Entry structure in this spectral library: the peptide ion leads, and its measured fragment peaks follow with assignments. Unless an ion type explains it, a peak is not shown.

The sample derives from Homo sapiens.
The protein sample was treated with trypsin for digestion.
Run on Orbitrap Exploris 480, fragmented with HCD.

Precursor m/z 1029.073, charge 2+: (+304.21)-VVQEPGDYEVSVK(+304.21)
270.108 10 internal-PGD
305.214 24 cleaved tag
376.287 38 a1
404.282 100 b1
451.319 55 y1
475.354 6 a2
503.350 60 b2
550.387 22 y2
562.213 9 internal-PGDYE
603.415 9 a3
631.408 50 b3
637.419 46 y3
661.280 7 internal-PGDYEV
732.457 17 a4
736.488 20 y4
760.451 97 b4
865.527 7 y5
1297.694 34 y9
1298.698 45 y9 M+1
1321.653 7 b9
1420.726 8 b10
1421.729 12 b10 M+1
Estimated confidence: 0.99

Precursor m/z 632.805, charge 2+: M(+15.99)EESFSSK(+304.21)
120.081 26 immonium F
207.112 7 internal-SF-CO
213.087 18 b2-CH4SO
235.107 5 internal-SF
249.090 41 a2
259.074 28 b2-H2O
277.085 64 b2
305.214 16 cleaved tag
342.129 27 b3-CH4SO
388.117 8 b3-H2O
406.127 44 b3
429.160 7 b4-CH4SO
451.319 43 y1
475.148 13 b4-H2O
493.158 7 b4
538.351 58 y2
625.383 100 y3
772.451 41 y4
841.471 5 y5-H2O
859.482 53 y5
970.514 8 y6-H2O
988.525 17 y6
Estimated confidence: 0.99

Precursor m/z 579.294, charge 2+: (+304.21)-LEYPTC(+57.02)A
136.075 32 immonium Y
171.112 9 internal-PT-CO
181.097 12 internal-PT-H2O
199.107 7 internal-PT
232.075 16 y2-H2O
244.075 6 internal-TC(+57.02)-H2O
250.085 50 y2
262.086 4 internal-TC(+57.02)
305.214 12 cleaved tag
351.132 5 y3
390.303 12 a1
418.298 28 b1
448.185 8 y4
519.346 11 a2
547.340 100 b2
682.408 29 a3
692.393 3 b3-H2O
710.403 96 b3
880.507 5 a5
890.491 11 b5-H2O
908.503 7 b5
Estimated confidence: 0.98

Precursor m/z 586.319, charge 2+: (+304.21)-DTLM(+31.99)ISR
112.087 3 immonium R-NH3
158.092 6 y1-NH3
175.119 21 y1
245.124 8 y2-NH3
262.150 3 y2
277.121 4 internal-LM(+31.99)
305.214 4 cleaved tag
358.208 3 y3-NH3
378.169 7 internal-TLM(+31.99)
420.240 21 b1
521.288 5 b2
577.313 4 precursor-H2O++
634.371 12 b3
651.349 3 y5
734.387 4 y6-H2O
752.395 100 y6
797.402 20 b4
910.485 3 b5
Estimated confidence: 0.90

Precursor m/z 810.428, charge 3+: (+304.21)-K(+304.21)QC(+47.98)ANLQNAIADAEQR
175.119 30 y1
303.177 29 y2
305.214 20 cleaved tag
369.261 65 b1++
433.290 100 b2++
503.256 63 y4
508.787 31 b3++
544.306 14 b4++
601.326 12 b5++
618.283 12 y5
657.869 16 b6++
689.320 36 y6
737.514 8 b1
802.403 21 y7
873.441 24 y8
987.483 45 y9
1098.518 18 y10-NH3
1115.542 45 y10
1228.626 32 y11
1325.643 15 y12-NH3
1342.670 51 y12
1396.680 12 y13-NH3
1413.707 38 y13
Estimated confidence: 0.90